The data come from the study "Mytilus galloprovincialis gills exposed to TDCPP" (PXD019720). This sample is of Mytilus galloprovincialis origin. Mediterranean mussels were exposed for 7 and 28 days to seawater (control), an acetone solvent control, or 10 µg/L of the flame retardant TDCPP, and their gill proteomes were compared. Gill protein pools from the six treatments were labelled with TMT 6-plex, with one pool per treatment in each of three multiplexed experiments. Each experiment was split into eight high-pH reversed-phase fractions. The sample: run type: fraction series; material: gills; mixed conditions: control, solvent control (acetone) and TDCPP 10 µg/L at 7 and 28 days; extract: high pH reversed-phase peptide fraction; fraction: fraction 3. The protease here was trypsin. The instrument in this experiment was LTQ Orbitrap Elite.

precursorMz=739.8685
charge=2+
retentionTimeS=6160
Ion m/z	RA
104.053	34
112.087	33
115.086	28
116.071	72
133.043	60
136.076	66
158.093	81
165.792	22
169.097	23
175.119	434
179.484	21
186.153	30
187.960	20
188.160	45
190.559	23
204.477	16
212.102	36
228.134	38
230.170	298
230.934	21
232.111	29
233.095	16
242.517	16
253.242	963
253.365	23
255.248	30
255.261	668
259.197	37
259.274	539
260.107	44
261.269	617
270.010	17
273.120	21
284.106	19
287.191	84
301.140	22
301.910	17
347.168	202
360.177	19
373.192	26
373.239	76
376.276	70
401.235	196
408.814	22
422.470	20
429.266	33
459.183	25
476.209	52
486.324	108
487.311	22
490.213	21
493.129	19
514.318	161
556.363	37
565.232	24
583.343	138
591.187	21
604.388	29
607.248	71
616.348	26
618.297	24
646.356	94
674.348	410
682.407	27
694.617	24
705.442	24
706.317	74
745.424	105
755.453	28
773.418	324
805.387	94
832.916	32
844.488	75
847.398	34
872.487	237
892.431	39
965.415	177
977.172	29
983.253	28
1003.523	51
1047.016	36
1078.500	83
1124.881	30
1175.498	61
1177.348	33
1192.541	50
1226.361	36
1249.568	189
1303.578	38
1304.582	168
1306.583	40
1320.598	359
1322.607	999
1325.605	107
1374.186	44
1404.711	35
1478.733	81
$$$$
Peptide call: [TMT6plex]-GNIC[Carbamidomethyl]VMVEGDR, 60% / [TMT6plex]-GNIC[Carbamidomethyl]VVMEGDR, 40%
These differ by one swap of neighbours.
Fragment assignments, taking the likeliest candidate: 175.119 -> y1, 347.168 -> y3, 476.209 -> y4, 706.317 -> y6, 805.387 -> y7, 965.415 -> y8, 1078.500 -> y9, 1192.541 -> y10, 287.191 -> b1, 401.235 -> b2, 514.318 -> b3, 674.348 -> b4, 773.418 -> b5, 1003.523 -> b7, 158.093 -> y1-NH3, 273.120 -> y2-NH3, 459.183 -> y4-NH3, 259.197 -> a1, 373.239 -> a2, 486.324 -> a3, 646.356 -> a4, 745.424 -> a5, 1478.733 -> precursor, 373.192 -> internal IC[Carbamidomethyl]V, 490.213 -> internal C[Carbamidomethyl]VMV, 104.053 -> imm M, 112.087 -> imm R-NH3, 133.043 -> imm C(cam), 230.170 -> tag ion